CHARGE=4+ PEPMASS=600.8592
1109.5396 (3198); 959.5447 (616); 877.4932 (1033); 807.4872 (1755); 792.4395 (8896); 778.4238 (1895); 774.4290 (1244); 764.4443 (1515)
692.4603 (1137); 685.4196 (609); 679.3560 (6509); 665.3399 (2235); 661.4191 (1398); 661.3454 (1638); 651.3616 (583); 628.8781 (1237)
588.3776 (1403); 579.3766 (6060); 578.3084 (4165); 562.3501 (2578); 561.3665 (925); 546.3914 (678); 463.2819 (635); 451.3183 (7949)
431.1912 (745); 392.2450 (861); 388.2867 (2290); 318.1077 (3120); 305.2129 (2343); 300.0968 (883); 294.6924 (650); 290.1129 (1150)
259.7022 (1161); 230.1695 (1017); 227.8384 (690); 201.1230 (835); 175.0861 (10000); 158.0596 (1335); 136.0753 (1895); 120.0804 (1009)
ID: K[+304.2071]LDAGNQLALIEELHK[+304.2071]
How sure: fairly high, 85%
Mods: a TMTpro tag on K1 and a TMTpro tag on K16
Elemental formula: C95[13C]14H184N24[15N]4O31
Share of listed intensity explained: 19%
Cleavages seen: 7 of 15
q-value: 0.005
Protein match: Stalled ribosome sensor GCN1 (GCN1, Q92616)
Protein's organism: Homo sapiens
Precursor neutral mass: 2399.408 Da
Residues whose order the peaks leave open: K1-L2, A4-Q7, A9-I11, E12-L14
Fragment ions: 451.3183 y1 | 588.3776 y2 | 294.6924 y2²⁺ | 959.5447 y5 | 628.8781 y8²⁺ | 685.4196 y9²⁺ | 546.3914 b2 | 661.4191 b3 | 305.2129 intact tag

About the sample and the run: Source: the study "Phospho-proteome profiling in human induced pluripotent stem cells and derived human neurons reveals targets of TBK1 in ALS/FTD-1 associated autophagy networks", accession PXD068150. Organism: Homo sapiens. Cell pellets lysed in guanidine HCl, reduced, alkylated, LysC/trypsin digested, TMTpro 18-plex labelled and pooled; TiO2 phosphopeptide enrichment with flow-through kept; high-pH reversed-phase fractionation; Orbitrap LC-MS/MS with HCD MS2. Experimental condition: method: TMTpro 18-plex, Orbitrap HCD MS2. Peptides were generated by digestion with trypsin. Fragmentation was carried out by HCD.